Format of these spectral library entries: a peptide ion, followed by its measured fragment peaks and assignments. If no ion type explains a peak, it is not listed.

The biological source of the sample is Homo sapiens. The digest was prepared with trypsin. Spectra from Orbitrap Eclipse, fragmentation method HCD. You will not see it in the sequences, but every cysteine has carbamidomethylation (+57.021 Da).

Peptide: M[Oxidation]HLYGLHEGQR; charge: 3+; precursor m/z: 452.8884
'102.056': 8 = imm(E)
'110.072': 100 = imm(H)
'136.076': 13 = imm(Y)
'175.120': 19 = y1
'221.104': 26 = b2-CH4SO
'223.156': 7 = internal HL-CO
'251.151': 8 = internal HL
'285.102': 17 = b2
'303.178': 11 = y2
'313.655': 37 = y5^2
'360.200': 31 = y3
'398.186': 7 = b3
'398.708': 11 = y7^2
'403.877': 12 = y10^3
'431.556': 16 = precursor-CH4SO^3
'471.234': 8 = y4-H2O
'480.239': 20 = y8^2
'489.243': 58 = y4
'499.233': 5 = b8^2
'536.782': 21 = y9^2
'605.312': 5 = y10^2
'618.272': 6 = b5
'626.302': 20 = y5
'731.355': 7 = b6
'796.407': 12 = y7
'959.469': 8 = y8
ID confidence: almost certain, 99%